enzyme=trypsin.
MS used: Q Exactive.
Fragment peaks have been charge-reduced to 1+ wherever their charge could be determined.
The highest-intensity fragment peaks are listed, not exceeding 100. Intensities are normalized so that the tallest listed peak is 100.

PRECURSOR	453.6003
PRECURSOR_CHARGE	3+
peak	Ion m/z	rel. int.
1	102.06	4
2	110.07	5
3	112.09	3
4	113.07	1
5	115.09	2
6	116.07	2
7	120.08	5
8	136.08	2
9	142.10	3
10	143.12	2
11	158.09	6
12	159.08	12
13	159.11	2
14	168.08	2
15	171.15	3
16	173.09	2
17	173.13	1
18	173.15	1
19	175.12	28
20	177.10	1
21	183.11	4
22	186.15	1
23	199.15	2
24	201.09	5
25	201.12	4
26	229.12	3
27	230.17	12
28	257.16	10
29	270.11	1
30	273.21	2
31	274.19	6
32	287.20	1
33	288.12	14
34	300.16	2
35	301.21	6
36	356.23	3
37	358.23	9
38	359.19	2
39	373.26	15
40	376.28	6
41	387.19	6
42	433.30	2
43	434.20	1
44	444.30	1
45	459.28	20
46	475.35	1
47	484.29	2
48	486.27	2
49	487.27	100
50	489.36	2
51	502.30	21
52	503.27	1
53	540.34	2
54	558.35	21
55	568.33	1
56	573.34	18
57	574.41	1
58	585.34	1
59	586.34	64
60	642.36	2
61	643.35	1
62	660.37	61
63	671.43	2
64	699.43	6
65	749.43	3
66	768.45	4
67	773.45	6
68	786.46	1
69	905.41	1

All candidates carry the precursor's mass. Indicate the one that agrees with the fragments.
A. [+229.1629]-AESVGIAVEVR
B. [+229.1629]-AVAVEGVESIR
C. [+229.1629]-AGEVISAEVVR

The peptide is [+229.1629]-AGEVISAEVVR (C). Totals of matched b and y ions: 6 for A, 4 for B and 13 for C.

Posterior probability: 99%
Fragment ions:
* 487.27 = b3
* 586.34 = b4
* 660.37 = y6
* 175.12 = y1
* 558.35 = a4
* 502.30 = y4
* 459.28 = a3
* 573.34 = y5
* 373.26 = y3
* 288.12 = int(SAE)
* 230.17 = cleaved tag
* 159.08 = int(SA)
* 257.16 = y2-NH3
* 358.23 = b2
* 387.19 = int(SAEV)
* 274.19 = y2
* 158.09 = y1-NH3
* 773.45 = y7
* 699.43 = b5
* 301.21 = b1
* 201.09 = int(AE)
* 102.06 = imm E
* 201.12 = int(IS)
* 183.11 = int(IS-H2O)
* 768.45 = b6-H2O
* 112.09 = imm R-NH3
* 171.15 = int(VV-CO)
* 229.12 = int(EV)
* 356.23 = y3-NH3
* 300.16 = int(AEV)
* 199.15 = int(VV)
* 173.09 = int(AE-CO)
* 273.21 = a1
* 484.29 = y4-H2O
* 642.36 = y6-H2O
* 671.43 = a5
* 786.46 = b6
* 173.13 = int(IS-CO)
* 643.35 = y6-NH3
* 568.33 = b4-H2O
* 270.11 = int(SAE-H2O)